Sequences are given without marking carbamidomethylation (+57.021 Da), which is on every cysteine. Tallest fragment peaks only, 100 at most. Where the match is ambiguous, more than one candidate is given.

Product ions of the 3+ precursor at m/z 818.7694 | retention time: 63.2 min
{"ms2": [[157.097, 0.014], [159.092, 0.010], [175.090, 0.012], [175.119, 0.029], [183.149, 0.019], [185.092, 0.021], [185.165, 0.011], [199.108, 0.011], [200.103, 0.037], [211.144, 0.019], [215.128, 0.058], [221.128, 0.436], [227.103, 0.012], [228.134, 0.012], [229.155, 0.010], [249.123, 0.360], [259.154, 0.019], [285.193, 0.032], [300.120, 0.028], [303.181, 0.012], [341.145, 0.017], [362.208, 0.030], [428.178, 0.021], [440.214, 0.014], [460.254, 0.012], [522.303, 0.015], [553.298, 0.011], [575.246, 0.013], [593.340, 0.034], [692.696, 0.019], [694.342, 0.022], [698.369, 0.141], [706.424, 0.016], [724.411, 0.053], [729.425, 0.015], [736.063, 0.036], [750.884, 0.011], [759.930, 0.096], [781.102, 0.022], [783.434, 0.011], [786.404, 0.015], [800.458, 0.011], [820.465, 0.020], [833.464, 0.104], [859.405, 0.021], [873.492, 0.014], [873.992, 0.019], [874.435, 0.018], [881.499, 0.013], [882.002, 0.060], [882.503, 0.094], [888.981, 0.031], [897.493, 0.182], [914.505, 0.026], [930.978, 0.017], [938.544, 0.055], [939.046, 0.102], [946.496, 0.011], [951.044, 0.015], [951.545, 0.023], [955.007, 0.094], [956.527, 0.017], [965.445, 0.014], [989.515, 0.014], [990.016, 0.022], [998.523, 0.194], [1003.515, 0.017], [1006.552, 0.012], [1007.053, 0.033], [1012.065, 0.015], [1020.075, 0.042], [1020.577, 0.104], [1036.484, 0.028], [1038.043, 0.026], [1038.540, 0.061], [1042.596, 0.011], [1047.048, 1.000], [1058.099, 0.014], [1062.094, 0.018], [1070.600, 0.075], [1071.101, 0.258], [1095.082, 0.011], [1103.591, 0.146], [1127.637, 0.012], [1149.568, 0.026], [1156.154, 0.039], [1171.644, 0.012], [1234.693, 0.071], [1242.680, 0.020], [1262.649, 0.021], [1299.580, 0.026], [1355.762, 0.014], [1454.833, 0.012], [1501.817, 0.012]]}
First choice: TFLPSDQFAGRPFGLNIALAYR - 0.99
PTMs: none
Formula: C115H172N30O30
Calculated monoisotopic mass: 2453.2856 Da
Error: +0.3 ppm
Matched intensity: 66%
Source protein: Translocon-associated protein subunit alpha (l(1)G0320, Q9W335)
Observed mass: 2453.286 Da
Peptide ends: one end was not made by the enzyme
Order not fixed by the main ion series: T1-F2, G10-R11, P12-L15, L19-Y21
Fragment matches: 1047.048 y19²⁺, 221.128 a2, 249.123 b2, 998.523 y18²⁺, 897.493 y16²⁺, 1103.591 y20²⁺, 698.369 y19³⁺, 833.464 y15²⁺, 759.930 y14²⁺, 955.007 y17²⁺, 1234.693 y11, 1038.540 y19-NH3²⁺, 724.411 y13²⁺, 736.063 y20³⁺, 593.340 y5, 888.981 y16-NH3²⁺, 362.208 b3, 175.119 y1, 300.120 internal PSD, 1038.043 y19-H2O²⁺, 990.016 y18-NH3²⁺, 428.178 internal PSDQ, 185.092 internal PS, 820.465 y7, 211.144 internal LP, 183.149 internal LP-CO, 706.424 y6, 522.303 y4, 157.097 internal PS-CO, 989.515 y18-H2O²⁺, 575.246 internal PSDQF, 228.134 internal LN, 1501.817 y14-NH3, 946.496 y17-NH3²⁺, 1095.082 y20-NH3²⁺

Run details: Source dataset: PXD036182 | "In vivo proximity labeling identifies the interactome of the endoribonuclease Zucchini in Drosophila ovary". The analysed material came from Drosophila melanogaster. Ovaries lysed in SDS, acetone precipitated, urea denatured, reduced, alkylated, trypsin digested; biotinylated peptides enriched on streptavidin beads and eluted with acetonitrile/TFA; label-free LC-MS/MS on Orbitrap Eclipse. Sample details: material: ovary; genotype: transgenic Zucchini-TurboID; treatment: bait: Zucchini-TurboID; extract: streptavidin-enriched biotinylated peptides. The digest was prepared with trypsin. Fragmentation: HCD; instrument: Orbitrap Eclipse.